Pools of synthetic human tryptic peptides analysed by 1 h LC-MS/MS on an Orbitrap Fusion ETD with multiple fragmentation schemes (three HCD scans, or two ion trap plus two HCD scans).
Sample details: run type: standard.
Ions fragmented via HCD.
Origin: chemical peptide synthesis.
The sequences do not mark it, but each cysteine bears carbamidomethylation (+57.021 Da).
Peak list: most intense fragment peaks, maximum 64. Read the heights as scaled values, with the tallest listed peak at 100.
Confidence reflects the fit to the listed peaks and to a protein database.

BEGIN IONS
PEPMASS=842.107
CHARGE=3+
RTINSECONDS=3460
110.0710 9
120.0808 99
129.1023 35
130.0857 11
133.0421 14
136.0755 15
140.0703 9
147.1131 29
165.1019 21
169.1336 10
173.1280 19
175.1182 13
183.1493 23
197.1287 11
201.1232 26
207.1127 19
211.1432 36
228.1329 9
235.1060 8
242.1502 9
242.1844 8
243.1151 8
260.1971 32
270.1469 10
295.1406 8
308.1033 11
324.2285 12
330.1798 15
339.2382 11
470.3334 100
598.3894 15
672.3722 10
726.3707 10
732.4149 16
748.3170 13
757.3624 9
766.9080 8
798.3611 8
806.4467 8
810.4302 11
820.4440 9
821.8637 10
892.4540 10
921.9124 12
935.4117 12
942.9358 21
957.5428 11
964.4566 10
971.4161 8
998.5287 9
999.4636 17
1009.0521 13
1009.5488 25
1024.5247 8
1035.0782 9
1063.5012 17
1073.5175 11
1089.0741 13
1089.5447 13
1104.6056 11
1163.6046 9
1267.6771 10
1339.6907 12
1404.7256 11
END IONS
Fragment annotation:
- imm. H, 110.0710
- imm. F, 120.0808
- y1-H2O, 129.1023
- y1-NH3, 130.0857
- imm. C(cam), 133.0421
- imm. Y, 136.0755
- y1, 147.1131
- internal VP-CO, 169.1336
- a2, 173.1280
- internal PL-CO, 183.1493
- internal VP, 197.1287
- b2, 201.1232
- internal SF-CO, 207.1127
- internal PL, 211.1432
- internal NI, 228.1329
- internal SF, 235.1060
- y2-H2O, 242.1844
- y2, 260.1971
- internal FC, 308.1033
- internal PLI, 324.2285
- b3-H2O, 330.1798
- y4, 470.3334
- b7-H2O, 748.3170
- y12(2+), 766.9080
- b15(2+), 921.9124
- y8, 957.5428
- y17(2+), 1009.0521
- y17(2+)+i, 1009.5488
- y18(2+), 1089.0741
- y9, 1104.6056
- y10, 1267.6771
- y11, 1404.7256
Candidate sequences:
* LSFCGSNIIKHYFCDIVPLIK: high, 99%
PTMs: only the fixed ones; Theoretical neutral mass: 2523.3018 Da; Share of listed intensity explained: 65%; Neutral mass: 2523.299 Da